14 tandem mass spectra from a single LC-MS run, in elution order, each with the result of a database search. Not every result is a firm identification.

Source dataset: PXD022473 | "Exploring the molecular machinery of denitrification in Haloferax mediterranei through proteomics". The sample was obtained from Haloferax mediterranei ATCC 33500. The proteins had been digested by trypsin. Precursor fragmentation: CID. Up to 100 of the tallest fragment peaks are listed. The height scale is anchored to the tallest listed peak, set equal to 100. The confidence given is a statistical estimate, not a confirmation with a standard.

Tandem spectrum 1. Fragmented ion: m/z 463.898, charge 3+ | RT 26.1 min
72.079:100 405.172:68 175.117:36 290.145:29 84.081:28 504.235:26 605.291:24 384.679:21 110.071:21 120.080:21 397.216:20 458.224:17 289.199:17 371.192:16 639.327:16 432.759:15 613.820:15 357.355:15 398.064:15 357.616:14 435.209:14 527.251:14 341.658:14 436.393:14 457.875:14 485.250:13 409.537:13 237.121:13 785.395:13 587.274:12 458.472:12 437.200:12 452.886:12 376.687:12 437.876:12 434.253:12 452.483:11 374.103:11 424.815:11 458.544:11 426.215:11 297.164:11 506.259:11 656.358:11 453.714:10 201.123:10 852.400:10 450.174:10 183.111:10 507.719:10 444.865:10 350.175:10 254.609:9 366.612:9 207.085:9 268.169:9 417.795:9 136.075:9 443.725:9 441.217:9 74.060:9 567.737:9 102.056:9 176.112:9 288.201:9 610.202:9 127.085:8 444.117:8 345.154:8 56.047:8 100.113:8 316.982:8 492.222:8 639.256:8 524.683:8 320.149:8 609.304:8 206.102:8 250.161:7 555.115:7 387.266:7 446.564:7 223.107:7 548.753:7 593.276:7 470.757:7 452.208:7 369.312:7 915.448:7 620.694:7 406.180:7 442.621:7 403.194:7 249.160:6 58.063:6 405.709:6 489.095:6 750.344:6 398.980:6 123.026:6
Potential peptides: {"YLHAK[Carbamyl]ETVDDR": "fairly high"}
Molecular formula: C59H92N18O21
Calculated mass: 1388.6684 Da
Explained intensity: 36%
Precursor neutral mass: 1388.672 Da
Peak labels: 72.079 Imm-V; 74.060 Imm-T; 102.056 Imm-E; 110.071 Imm-H; 136.075 Imm-Y; 175.117 y1; 249.160 a2; 290.145 y2; 405.172 y3; 435.209 b7-NH3++; 443.725 b7++; 458.224 precursor-NH3+++; 485.250 b4; 504.235 y4; 548.753 y9-NH3++; 587.274 y5-H2O; 605.291 y5; 613.820 y10++; 639.327 b5-NH3; 656.358 b5; 785.395 b6

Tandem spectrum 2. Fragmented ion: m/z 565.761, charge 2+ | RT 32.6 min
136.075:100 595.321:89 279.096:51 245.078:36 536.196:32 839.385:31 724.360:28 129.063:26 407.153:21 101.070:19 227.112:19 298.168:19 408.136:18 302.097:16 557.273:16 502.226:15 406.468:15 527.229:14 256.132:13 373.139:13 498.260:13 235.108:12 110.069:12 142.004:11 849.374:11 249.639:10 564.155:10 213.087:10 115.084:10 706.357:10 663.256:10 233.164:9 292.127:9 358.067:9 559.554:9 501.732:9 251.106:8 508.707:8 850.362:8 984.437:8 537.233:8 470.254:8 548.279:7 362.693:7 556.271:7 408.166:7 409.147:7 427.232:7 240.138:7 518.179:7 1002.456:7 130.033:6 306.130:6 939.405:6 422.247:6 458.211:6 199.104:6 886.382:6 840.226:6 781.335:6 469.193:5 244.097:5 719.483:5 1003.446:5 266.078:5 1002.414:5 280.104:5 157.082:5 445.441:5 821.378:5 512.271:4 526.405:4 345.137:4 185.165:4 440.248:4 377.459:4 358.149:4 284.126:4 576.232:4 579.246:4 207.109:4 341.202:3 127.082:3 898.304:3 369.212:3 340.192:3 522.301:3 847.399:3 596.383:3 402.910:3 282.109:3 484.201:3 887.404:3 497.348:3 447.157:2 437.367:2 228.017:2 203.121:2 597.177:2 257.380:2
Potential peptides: {"GAYDEPASIAH": "high"}
Molecular formula: C49H71N13O18
Calculated mass: 1129.5040 Da
Explained intensity: 57%
Precursor neutral mass: 1129.507 Da
Peak labels: 101.070 a2; 110.069 Imm-H; 129.063 b2; 136.075 Imm-Y; 227.112 y2; 235.108 internal AY; 245.078 internal DE; 249.639 y5++; 279.096 internal YD; 292.127 b3; 298.168 y6++; 340.192 y3; 369.212 internal PASI; 407.153 b4; 408.136 internal YDE; 427.232 y4; 440.248 internal PASIA; 498.260 y5; 501.732 y9++; 518.179 b5-H2O; 536.196 b5; 595.321 y6; 706.357 y7-H2O; 724.360 y7; 821.378 y8-H2O; 839.385 y8; 886.382 b9-H2O; 984.437 y9-H2O; 1002.456 y9

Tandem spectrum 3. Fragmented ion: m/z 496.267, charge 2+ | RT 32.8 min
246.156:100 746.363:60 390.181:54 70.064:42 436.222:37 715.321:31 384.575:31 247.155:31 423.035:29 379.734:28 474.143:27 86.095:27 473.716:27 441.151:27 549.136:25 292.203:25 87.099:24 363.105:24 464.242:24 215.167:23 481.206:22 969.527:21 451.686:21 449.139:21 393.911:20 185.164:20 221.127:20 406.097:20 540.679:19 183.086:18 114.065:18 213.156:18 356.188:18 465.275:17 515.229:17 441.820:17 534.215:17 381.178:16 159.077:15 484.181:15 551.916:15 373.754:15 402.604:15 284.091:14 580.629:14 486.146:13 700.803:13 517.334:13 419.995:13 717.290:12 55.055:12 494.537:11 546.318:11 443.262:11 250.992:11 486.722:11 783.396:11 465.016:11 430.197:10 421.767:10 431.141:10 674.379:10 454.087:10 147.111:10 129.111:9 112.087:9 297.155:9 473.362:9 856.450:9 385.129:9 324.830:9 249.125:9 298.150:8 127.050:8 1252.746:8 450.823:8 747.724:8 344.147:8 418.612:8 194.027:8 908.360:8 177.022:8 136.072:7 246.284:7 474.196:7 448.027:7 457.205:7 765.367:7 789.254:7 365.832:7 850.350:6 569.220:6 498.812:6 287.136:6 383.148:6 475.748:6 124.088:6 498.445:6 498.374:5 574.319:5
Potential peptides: {"IVPIEGDAR and a sodium ion in place of a proton (+21.982 Da), position not fixed by the fragments": "medium"}
Precursor neutral mass: 990.519 Da
Peak labels: 70.064 Imm-P; 86.095 Imm-L/I; 112.087 Imm-R-NH3; 129.111 Imm-R; 185.164 a2; 213.156 b2; 246.156 y2; 292.203 b3-H2O; 344.147 y3-NH3; 381.178 y7-H2O++; 390.181 y7++; 534.215 internal PIE[Cation:Na]GD; 546.318 a5; 569.220 y5; 574.319 b5; 746.363 b7

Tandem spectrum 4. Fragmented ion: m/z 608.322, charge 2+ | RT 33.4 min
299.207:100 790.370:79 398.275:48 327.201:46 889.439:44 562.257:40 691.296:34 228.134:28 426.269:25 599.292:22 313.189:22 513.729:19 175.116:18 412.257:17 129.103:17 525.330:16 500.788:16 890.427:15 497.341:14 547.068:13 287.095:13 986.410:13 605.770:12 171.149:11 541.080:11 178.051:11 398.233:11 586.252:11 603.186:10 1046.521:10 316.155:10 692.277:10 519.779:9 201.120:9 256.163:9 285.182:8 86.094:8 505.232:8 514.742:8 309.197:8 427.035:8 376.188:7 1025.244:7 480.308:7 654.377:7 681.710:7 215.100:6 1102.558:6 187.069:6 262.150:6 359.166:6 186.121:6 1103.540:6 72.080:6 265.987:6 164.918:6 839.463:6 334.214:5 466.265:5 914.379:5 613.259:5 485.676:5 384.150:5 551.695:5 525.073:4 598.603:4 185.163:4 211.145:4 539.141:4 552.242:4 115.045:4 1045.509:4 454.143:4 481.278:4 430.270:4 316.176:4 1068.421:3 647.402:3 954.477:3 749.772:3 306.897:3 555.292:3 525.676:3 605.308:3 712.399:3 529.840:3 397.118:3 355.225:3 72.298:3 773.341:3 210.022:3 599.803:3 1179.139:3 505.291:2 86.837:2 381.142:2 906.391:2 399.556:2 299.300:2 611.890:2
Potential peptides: {"LGGVVVEGENSR": "high"}
Molecular formula: C50H86N16O19
Calculated mass: 1214.6255 Da
Explained intensity: 54%
Precursor neutral mass: 1214.629 Da
Peak labels: 72.080 Imm-V; 86.094 Imm-L/I; 175.116 y1; 228.134 b3; 256.163 internal GVV; 262.150 y2; 299.207 a4; 309.197 b4-H2O; 327.201 b4; 359.166 y3-NH3; 376.188 y3; 398.275 a5; 426.269 b5; 497.341 a6; 505.232 y4; 514.742 y10-NH3++; 525.330 b6; 562.257 y5; 599.803 precursor-NH3++; 654.377 b7; 691.296 y6; 773.341 y7-NH3; 790.370 y7; 889.439 y8; 954.477 b10; 1045.509 y10; 1102.558 y11

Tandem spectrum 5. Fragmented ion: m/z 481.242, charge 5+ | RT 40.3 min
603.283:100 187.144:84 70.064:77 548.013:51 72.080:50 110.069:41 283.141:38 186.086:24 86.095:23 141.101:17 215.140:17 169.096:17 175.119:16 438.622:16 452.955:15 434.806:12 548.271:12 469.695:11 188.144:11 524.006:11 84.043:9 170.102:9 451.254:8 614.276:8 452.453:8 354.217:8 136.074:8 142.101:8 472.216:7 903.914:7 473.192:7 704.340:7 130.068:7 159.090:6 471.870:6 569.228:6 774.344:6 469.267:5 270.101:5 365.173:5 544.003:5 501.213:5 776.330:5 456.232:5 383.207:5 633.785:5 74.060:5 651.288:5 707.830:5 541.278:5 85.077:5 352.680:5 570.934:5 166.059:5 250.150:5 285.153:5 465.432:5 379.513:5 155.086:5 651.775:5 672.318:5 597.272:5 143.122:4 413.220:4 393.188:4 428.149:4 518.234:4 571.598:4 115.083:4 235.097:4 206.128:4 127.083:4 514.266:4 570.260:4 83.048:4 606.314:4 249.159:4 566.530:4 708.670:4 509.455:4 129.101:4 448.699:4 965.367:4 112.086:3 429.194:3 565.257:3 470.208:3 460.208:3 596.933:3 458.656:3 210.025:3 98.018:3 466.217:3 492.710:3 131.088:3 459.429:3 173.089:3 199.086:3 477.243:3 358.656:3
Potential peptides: {"TIPANVPGTHLYHC[Carbamidomethyl]HYQTHR": "low"}
Precursor neutral mass: 2401.174 Da
Peak labels: 70.064 Imm-P; 72.080 Imm-V; 74.060 a1; 84.043 Imm-Q-NH3; 86.095 Imm-L/I; 110.069 Imm-H; 112.086 Imm-R-NH3; 136.074 Imm-Y; 175.119 y1; 187.144 a2; 215.140 b2; 283.141 internal PAN; 285.153 internal ANV; 352.680 y5++; 393.188 internal PGTH; 413.220 y3; 472.216 y10+++; 492.710 y7-NH3++; 501.213 y7++; 541.278 y4; 651.288 y9++; 704.340 y5; 707.830 y10++; 903.914 y14++

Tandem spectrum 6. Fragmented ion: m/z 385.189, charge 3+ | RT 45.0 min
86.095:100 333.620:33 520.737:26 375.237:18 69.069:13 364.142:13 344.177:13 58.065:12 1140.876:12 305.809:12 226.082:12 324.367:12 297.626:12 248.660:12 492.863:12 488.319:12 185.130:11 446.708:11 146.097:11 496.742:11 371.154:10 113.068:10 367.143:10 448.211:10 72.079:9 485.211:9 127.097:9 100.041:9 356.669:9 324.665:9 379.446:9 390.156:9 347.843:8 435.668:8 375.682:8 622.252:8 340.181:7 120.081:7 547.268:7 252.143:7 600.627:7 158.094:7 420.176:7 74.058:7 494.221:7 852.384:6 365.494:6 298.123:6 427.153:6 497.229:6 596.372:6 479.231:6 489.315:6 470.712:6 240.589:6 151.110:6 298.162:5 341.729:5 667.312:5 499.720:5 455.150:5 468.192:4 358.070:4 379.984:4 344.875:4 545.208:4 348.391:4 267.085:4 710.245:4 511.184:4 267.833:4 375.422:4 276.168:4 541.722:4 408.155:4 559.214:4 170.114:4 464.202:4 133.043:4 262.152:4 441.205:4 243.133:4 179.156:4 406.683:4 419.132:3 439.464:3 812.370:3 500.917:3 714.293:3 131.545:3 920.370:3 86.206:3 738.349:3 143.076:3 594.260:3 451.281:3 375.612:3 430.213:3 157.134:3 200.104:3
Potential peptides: {"IAQEADLLSR plus a calcium ion in place of two protons (+37.947 Da), site not determined": "low"}
Precursor neutral mass: 1152.545 Da
Peak labels: 86.095 Imm-L/I; 157.134 a2; 158.094 y1-NH3; 185.130 b2; 262.152 y2; 356.669 y6++; 375.237 y3; 485.211 y8++; 488.319 y4; 520.737 y9++

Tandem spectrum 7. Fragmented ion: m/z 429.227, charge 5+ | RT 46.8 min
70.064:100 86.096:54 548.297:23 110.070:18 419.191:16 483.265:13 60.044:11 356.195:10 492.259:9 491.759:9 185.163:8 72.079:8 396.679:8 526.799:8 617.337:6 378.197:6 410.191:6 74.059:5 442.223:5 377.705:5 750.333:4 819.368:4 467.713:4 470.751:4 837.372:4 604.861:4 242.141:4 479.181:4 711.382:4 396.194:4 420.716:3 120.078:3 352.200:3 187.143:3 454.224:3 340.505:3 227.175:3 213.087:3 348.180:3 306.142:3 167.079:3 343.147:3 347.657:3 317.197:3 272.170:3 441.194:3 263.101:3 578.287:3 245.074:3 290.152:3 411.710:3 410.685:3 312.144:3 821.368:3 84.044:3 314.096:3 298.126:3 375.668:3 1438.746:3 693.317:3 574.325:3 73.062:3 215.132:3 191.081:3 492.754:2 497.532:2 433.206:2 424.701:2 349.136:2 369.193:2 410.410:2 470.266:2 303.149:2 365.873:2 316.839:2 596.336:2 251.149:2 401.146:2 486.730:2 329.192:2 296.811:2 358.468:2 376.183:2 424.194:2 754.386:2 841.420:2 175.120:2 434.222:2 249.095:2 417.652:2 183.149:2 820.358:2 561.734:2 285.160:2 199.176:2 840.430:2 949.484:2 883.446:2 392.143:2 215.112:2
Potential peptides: {"TLHPEDGSPIIVEHGDK[Carbamyl]VR": "fairly high"}
Molecular formula: C92H148N28O31
Calculated mass: 2141.0865 Da
Explained intensity: 60%
Precursor neutral mass: 2141.099 Da
Peak labels: 60.044 Imm-S; 70.064 Imm-P; 72.079 Imm-V; 74.059 a1; 84.044 Imm-E-H2O; 86.096 Imm-L/I; 110.070 Imm-H; 175.120 y1; 187.143 a2; 227.175 internal II; 251.149 internal LH; 352.200 b3; 365.873 y9+++; 369.193 y6-NH3++; 375.668 b7++; 377.705 y6++; 410.191 b8-H2O++; 419.191 b8++; 442.223 y7++; 467.713 b9++; 491.759 y8++; 492.259 y8++ iso1; 548.297 y9++; 578.287 b5; 596.336 y10-NH3++; 617.337 y5; 693.317 b6; 750.333 b7; 754.386 y6; 819.368 b8-H2O; 837.372 b8; 883.446 y7

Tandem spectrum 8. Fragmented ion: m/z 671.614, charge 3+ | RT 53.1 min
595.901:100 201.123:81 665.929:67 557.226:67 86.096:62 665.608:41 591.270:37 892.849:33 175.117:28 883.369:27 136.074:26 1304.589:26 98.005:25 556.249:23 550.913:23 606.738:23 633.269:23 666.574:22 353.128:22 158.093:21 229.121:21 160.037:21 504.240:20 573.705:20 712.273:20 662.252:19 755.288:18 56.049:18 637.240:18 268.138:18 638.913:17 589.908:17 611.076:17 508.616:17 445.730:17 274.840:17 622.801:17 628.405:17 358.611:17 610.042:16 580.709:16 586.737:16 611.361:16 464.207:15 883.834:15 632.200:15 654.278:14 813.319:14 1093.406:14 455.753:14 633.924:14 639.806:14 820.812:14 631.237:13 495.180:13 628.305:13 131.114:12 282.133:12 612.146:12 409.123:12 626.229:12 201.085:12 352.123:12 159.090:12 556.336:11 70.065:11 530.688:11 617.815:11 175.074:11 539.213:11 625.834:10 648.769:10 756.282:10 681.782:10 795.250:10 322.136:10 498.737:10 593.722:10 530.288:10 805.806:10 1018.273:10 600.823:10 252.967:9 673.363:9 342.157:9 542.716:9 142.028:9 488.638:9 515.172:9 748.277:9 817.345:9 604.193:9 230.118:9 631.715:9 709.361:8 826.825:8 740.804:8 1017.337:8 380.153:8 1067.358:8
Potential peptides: {"DLDGTYEGGAIEYSEAER and a potassium ion in place of a proton (+37.956 Da), position not fixed by the fragments": "low"}
Precursor neutral mass: 2011.820 Da
Peak labels: 86.096 Imm-L/I; 136.074 Imm-Y; 158.093 y1-NH3; 175.117 y1; 201.123 a2; 229.121 b2; 322.136 internal GTY; 498.737 y8++; 504.240 y4; 557.226 y15+++; 591.270 y5; 665.608 precursor-H2O+++; 665.929 precursor-NH3+++; 826.825 y15-NH3++; 883.369 y7; 883.834 y16-H2O++; 892.849 y16++; 1017.337 b10

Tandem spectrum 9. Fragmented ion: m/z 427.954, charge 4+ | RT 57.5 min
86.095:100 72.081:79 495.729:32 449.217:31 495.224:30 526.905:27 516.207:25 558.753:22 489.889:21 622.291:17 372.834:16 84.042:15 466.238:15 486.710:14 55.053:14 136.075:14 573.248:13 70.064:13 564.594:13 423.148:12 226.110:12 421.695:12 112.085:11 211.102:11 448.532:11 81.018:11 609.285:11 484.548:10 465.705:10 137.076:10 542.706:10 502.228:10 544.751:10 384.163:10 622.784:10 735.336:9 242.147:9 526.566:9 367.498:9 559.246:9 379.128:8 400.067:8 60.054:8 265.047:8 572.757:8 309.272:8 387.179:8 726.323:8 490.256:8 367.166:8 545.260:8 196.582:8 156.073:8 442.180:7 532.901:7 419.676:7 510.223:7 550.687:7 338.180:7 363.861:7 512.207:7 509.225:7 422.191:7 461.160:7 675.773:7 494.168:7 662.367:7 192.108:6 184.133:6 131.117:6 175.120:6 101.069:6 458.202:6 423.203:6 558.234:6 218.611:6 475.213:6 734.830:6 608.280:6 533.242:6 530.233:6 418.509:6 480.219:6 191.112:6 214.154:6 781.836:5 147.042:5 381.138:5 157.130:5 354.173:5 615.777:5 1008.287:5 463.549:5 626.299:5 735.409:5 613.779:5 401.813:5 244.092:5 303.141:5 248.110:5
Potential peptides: {"LQSEYVSEGIVQYR with a potassium ion in place of a proton (+37.956 Da) (unlocalised)": "medium"}
Precursor neutral mass: 1707.787 Da
Peak labels: 72.081 Imm-V; 86.095 Imm-L/I; 101.069 Imm-Q; 112.085 Imm-R-NH3; 136.075 Imm-Y; 175.120 y1; 214.154 a2; 242.147 b2; 338.180 y2; 449.217 y3-NH3; 466.238 y3; 486.710 y8-NH3++; 495.224 y8++; 495.729 y8++ iso1; 544.751 y9++; 626.299 y10++; 735.409 y6

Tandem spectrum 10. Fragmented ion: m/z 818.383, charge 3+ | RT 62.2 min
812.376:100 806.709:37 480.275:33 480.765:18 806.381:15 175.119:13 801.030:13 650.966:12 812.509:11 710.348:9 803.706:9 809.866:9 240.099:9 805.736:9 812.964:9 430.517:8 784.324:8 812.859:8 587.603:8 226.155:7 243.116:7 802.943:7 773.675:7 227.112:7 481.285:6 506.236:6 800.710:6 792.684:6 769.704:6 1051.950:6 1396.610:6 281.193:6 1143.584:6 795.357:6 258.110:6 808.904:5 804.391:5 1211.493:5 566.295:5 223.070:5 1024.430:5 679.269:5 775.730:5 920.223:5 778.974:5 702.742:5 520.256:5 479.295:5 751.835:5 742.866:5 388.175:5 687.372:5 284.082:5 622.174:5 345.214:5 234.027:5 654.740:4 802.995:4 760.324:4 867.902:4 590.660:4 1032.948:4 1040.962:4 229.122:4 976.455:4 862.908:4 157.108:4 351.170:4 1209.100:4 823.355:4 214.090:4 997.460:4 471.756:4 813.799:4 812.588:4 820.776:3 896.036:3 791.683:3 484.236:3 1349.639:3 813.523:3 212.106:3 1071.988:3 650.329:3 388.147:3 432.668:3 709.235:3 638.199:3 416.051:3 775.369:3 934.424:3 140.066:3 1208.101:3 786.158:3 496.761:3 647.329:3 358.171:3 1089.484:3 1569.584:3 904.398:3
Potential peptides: {"EQVENELAELEGDRREELTR, carrying a potassium ion in place of a proton (+37.956 Da) at an undetermined site": "fairly high"}
Precursor neutral mass: 2452.127 Da
Peak labels: 157.108 y1-H2O; 175.119 y1; 240.099 b2-H2O; 258.110 b2; 471.756 y7-NH3++; 480.275 y7++; 566.295 y9++; 647.329 y5; 687.372 y11++; 775.369 y19+++; 806.381 y13++; 812.376 precursor-H2O+++; 862.908 y14++; 1024.430 b17-NH3++; 1032.948 b17++; 1089.484 b18++

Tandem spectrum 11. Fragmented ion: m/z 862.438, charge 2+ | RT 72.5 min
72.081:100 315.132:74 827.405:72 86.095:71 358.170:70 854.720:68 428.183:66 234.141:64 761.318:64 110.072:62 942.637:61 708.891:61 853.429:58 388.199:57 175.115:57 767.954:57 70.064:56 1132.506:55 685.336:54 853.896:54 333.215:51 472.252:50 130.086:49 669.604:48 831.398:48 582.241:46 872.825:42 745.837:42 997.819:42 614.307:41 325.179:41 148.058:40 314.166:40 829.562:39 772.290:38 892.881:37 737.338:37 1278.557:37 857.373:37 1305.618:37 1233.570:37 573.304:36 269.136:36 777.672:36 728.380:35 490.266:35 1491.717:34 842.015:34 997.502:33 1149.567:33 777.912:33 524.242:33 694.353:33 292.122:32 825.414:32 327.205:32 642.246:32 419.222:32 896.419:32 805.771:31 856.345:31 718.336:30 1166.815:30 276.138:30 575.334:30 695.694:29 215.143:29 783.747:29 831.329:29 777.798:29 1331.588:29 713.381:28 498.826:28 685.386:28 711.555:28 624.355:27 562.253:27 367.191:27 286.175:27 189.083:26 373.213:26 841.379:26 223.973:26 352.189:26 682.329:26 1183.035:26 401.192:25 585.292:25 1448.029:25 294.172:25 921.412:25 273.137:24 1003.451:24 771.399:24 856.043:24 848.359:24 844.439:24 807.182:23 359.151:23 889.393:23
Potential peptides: not identified
Precursor neutral mass: 1722.861 Da

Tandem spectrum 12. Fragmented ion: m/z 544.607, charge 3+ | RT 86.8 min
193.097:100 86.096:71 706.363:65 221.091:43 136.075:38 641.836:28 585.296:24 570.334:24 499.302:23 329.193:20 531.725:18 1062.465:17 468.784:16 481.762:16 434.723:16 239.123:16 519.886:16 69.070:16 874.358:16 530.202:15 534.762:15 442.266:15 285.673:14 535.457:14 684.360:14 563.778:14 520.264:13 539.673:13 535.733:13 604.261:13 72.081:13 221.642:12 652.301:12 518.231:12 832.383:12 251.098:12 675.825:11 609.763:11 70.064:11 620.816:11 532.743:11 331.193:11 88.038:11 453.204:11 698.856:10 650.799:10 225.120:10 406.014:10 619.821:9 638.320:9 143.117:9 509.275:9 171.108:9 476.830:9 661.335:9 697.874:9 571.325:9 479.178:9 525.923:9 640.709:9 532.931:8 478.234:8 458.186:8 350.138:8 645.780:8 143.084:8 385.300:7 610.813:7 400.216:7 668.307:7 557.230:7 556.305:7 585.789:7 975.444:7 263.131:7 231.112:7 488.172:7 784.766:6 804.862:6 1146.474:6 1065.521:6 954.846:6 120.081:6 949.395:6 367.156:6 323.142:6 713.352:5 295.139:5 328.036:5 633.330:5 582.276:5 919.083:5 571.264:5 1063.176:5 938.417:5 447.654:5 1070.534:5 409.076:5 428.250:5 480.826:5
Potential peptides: {"GYELTLSFEAGLPGR plus a sodium ion in place of a proton (+21.982 Da), site not determined": "fairly high"}
Precursor neutral mass: 1630.799 Da
Peak labels: 70.064 Imm-P; 86.096 Imm-L/I; 120.081 Imm-F; 136.075 Imm-Y; 193.097 a2; 221.091 b2; 221.642 y4++; 285.673 y6++; 329.193 y3; 350.138 b3; 434.723 y8++; 478.234 y9++; 499.302 y5; 570.334 y6; 585.296 y11++; 633.330 y12-NH3++; 641.836 y12++; 706.363 y13++; 938.417 y9-NH3; 1062.465 b9

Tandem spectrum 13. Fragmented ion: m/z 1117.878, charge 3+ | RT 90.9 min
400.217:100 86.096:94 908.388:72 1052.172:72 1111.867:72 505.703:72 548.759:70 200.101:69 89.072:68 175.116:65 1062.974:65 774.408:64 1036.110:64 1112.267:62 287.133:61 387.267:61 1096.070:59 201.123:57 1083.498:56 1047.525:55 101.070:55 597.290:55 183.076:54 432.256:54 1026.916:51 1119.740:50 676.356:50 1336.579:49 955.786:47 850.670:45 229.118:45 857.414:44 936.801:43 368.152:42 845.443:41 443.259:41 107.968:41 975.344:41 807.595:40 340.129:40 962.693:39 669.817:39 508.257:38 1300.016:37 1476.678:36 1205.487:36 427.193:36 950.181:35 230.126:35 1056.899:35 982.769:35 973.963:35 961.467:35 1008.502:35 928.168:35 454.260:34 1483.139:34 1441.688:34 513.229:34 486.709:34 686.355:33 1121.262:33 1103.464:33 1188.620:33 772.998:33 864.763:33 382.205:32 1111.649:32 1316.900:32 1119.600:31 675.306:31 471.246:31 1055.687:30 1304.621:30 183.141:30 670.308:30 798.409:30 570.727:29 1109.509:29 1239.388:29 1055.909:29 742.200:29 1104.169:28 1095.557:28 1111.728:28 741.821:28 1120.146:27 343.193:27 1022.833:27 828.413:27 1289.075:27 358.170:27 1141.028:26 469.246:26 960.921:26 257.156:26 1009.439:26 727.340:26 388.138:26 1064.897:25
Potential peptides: {"AQSLASGELDIVDGLGAQSSVQVENASNADLVR with a potassium ion in place of a proton (+37.956 Da) (unlocalised)": "low"}
Precursor neutral mass: 3350.612 Da
Peak labels: 86.096 Imm-L/I; 101.070 Imm-Q; 175.116 y1; 183.076 b2-NH3; 200.101 b2; 257.156 y2-NH3; 287.133 b3; 382.205 b4-H2O; 387.267 y3; 400.217 b4; 471.246 y9-H2O++; 597.290 b7-H2O; 774.408 y7; 828.413 y8-NH3; 845.443 y8; 857.414 b9; 1111.867 precursor-H2O+++; 1304.621 y25++; 1336.579 y12-NH3; 1476.678 y29++

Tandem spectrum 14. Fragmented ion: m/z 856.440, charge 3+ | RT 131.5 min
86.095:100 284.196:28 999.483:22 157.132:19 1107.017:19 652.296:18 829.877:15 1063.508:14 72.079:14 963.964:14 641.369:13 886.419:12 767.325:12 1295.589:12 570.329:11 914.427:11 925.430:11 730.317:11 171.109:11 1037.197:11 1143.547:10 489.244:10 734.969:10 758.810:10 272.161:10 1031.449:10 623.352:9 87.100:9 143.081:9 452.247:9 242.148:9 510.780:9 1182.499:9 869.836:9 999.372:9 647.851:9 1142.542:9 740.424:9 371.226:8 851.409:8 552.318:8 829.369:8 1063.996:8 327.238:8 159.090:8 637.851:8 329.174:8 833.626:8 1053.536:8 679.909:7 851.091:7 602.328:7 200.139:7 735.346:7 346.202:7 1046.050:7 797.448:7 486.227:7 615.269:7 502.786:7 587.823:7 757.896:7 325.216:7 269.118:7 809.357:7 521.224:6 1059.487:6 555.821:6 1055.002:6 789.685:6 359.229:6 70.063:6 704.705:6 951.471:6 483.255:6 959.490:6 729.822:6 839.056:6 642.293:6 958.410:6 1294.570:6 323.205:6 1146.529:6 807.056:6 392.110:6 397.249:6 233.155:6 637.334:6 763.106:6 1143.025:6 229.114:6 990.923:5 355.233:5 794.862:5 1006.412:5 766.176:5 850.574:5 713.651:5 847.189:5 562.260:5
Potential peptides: {"IGIASQAVGLAQAALDDAIDYANER with a sodium ion in place of a proton (+21.982 Da); the site is not settled": "fairly high"}
Precursor neutral mass: 2566.298 Da
Peak labels: 72.079 Imm-V; 86.095 Imm-L/I; 171.109 b2; 242.148 internal GIA; 272.161 internal IAS; 284.196 b3; 327.238 a4; 355.233 b4; 489.244 y4; 552.318 b6-H2O; 570.329 b6; 623.352 b7-H2O; 641.369 b7; 652.296 y5; 729.822 y13++; 740.424 b8; 767.325 y6; 797.448 b9; 829.369 y15++; 829.877 y15++ iso1; 914.427 y17++; 951.471 y8; 963.964 y18++; 999.483 y19++; 1055.002 y20-NH3++; 1063.508 y20++; 1107.017 y21++; 1142.542 y22++